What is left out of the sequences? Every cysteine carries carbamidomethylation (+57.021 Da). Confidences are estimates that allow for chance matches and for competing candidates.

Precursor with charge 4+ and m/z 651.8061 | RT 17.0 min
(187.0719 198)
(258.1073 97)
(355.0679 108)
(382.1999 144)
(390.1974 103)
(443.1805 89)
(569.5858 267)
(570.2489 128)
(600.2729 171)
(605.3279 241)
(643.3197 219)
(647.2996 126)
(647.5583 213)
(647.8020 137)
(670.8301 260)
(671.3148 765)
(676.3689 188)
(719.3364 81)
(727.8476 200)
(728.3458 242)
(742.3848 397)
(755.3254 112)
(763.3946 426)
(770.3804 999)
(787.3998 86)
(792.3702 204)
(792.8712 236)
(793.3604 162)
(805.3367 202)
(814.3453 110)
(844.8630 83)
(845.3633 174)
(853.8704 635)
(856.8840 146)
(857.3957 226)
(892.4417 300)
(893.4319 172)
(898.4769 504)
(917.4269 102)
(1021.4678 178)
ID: ADRDAAAVKPTEN[Deamidated]NEEESASKQDK (confidence 0.80); alternatively ADRDAAAVKPTENN[Deamidated]EEESASKQDK (confidence 0.10)
These differ only in where the modification sits.
Source protein: Eukaryotic translation initiation factor 5B (Eif5b, Q05D44)
Protein positions: 74-97
Protein's organism: Mus musculus
Assigned peaks for the leading candidate:
b2	187.0719
internal DAA	258.1073
y7++	382.1999
y3	390.1974
internal PTEN[Deamidated]	443.1805
y15+++	569.5858
b6	600.2729
y5	605.3279
a7	643.3197
prec-H2O++++	647.2996
prec-NH3++++	647.5583
b13++	670.8301
b7	671.3148
y6	676.3689
b14-NH3++	719.3364
b14++	727.8476
b14++ isotope	728.3458
a8	742.3848
y7	763.3946
b8	770.3804
b15++	792.3702
b15++ isotope	792.8712
y14++	805.3367
y15-H2O++	844.8630
y15-NH3++	845.3633
y15++	853.8704
b16++	856.8840
y8	892.4417
b9	898.4769
y9	1021.4678

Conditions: The biological source of the sample is Mus musculus. Experimental condition: strain: B16F10; material: cells; genotype: stable expression of TurboID-MFN2; extract: streptavidin pull-down of biotinylated proteins. Protease: trypsin. Peptides were fragmented with HCD and the spectra were recorded on Q Exactive.